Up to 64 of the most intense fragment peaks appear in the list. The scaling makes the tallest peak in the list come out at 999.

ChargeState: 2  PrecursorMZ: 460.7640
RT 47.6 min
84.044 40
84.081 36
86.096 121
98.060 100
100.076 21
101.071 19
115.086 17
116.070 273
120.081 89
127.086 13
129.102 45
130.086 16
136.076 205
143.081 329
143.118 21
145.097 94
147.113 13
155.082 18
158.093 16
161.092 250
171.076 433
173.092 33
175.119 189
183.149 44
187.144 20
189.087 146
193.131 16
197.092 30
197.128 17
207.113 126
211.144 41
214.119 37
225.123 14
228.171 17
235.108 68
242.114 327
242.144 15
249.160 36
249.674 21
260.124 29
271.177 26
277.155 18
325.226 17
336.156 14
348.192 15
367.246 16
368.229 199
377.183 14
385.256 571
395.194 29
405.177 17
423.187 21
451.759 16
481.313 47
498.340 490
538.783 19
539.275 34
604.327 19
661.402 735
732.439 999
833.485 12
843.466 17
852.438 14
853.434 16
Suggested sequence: STAYLPLR [0.99]
Chemical formula: C42H69N11O12
Calculated monoisotopic mass: 919.5127 Da
Precursor mass error: +0.8 ppm
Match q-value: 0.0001
Protein match: Small ribosomal subunit protein bS1c (KIW84_014467, A0A9D5BN94)
Precursor neutral mass: 919.513 Da
Stretches of unproven order: P6-L7
Identified fragments: 86.096 imm(L/I); 136.076 imm(Y); 145.097 internal-TA-CO; 155.082 internal-TA-H2O; 158.093 y1-NH3+; 161.092 a2+; 171.076 b2-H2O+; 173.092 internal-TA; 175.119 y1+; 183.149 internal-LP-CO; 189.087 b2+; 207.113 internal-AY-CO; 211.144 internal-LP; 235.108 internal-AY; 242.114 b3-H2O+; 249.160 internal-YL-CO; 249.674 y4++; 260.124 b3+; 271.177 y2-NH3+; 277.155 internal-YL; 336.156 internal-TAY; 348.192 internal-AYL; 367.246 y3-H2O+; 368.229 y3-NH3+; 385.256 y3+; 395.194 a4+; 405.177 b4-H2O+; 423.187 b4+; 451.759 prec-H2O++; 481.313 y4-NH3+; 498.340 y4+; 661.402 y5+; 732.439 y6+; 833.485 y7+

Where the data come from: The sample was obtained from Lathyrus oleraceus. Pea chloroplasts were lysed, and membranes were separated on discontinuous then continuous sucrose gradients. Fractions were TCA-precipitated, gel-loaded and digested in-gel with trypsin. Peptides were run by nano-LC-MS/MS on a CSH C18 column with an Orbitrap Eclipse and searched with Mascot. Sample conditions: material: chloroplast membrane fraction; extract: sucrose gradient membrane fraction, in-gel tryptic digest. The peptides come from proteins digested with trypsin. Recorded on Orbitrap Eclipse.